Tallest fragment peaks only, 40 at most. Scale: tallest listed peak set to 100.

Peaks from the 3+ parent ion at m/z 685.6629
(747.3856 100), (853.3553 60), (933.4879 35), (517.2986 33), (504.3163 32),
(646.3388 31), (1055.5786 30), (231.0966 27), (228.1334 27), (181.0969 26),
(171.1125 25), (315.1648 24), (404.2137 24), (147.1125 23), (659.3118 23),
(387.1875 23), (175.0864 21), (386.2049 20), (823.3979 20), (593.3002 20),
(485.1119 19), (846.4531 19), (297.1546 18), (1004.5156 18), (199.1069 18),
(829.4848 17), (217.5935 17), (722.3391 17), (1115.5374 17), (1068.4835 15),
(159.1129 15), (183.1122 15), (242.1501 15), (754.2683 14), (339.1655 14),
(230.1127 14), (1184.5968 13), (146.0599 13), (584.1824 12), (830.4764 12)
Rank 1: LGVC[Cysteinyl]FDVPTASVTEIQEK (moderate, 80%); alternatively another sequence or form (very weak, 20%)
Measured neutral mass: 2053.967 Da
Matched peaks:
- 147.1125: y1
- 404.2137: y3
- 517.2986: y4
- 646.3388: y5
- 747.3856: y6
- 846.4531: y7
- 933.4879: y8
- 1004.5156: y9
- 171.1125: b2
- 853.3553: b7
- 386.2049: y3-H2O
- 387.1875: y3-NH3
- 593.3002: y11-NH3^2
- 181.0969: internal-PT-H2O
- 199.1069: internal-PT
- 231.0966: internal-TE
- 242.1501: internal-IQ
- 485.1119: internal-C[Cysteinyl]FD
- 584.1824: internal-VC[Cysteinyl]FD

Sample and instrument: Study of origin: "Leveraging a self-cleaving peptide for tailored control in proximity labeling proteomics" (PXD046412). Derived from Homo sapiens. Conditions of this sample: material: cells; extract: streptavidin pull-down of biotinylated proteins. The proteins had been digested by trypsin. MS/MS acquired on Q Exactive HF. Fragments with a clear isotope pattern were recalculated as singly charged ions.